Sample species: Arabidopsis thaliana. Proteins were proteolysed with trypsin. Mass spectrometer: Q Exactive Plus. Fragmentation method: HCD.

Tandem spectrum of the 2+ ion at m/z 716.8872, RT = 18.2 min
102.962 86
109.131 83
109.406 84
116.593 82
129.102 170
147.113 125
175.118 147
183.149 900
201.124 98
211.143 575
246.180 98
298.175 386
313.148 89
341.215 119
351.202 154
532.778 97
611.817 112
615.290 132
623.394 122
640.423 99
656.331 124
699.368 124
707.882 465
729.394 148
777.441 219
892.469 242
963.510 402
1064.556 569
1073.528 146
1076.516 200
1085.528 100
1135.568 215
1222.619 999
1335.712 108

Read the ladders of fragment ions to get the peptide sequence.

The neutral mass calculated from the precursor m/z 716.8872 and charge 2+ is 1431.760 Da.

From a start of water plus a proton (19.018), the y ions read from the C-terminal end:
y1 147.113: +128.095 = K
y2 246.180: +99.067 = V
y(n) 777.441: +531.261 = a gap that this step does not resolve
y(n) 892.469: +115.028 = D
y(n) 963.510: +71.041 = A
y(n) 1064.556: +101.046 = T
y(n) 1222.619: +158.063 = perhaps A + S, or G + T (order unknown)
y(n) 1335.712: +113.093 = L/I
Gap from the last y ion to MH+: 97.06 = P

b-ion series, N-terminus onward, starting at 1.007 (a proton):
b2 211.143: +210.136 = perhaps L/I + P (order unknown)
b3 298.175: +87.032 = S
b(n) 656.331: +358.156 = a gap that this step does not resolve

Given the precursor mass, the b ion at 298.175 and the y ion at 1064.556 break bonds that are 71.04 apart: A

What the steps support is PLSATAD(531.261 Da)VK; they leave the rest open. Any L could be I.

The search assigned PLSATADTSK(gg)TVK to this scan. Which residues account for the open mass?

531.261 = TSK(gg)T (calculated 531.265)
Peptide mass: 1431.757 Da (calculated).

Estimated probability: 99%
Interpreted peaks: 1222.619 y_11, 183.149 a_2, 211.143 b_2, 1064.556 y_9, 707.882 precursor-H2O(2+), 963.510 y_8, 298.175 b_3, 892.469 y_7, 777.441 y_6, 129.102 y_1-H2O, 351.202 b_4-H2O, 147.113 y_1, 656.331 b_7, 611.817 y_11(2+), 1335.712 y_12, 246.180 y_2, 201.124 internal LS, 532.778 y_9(2+)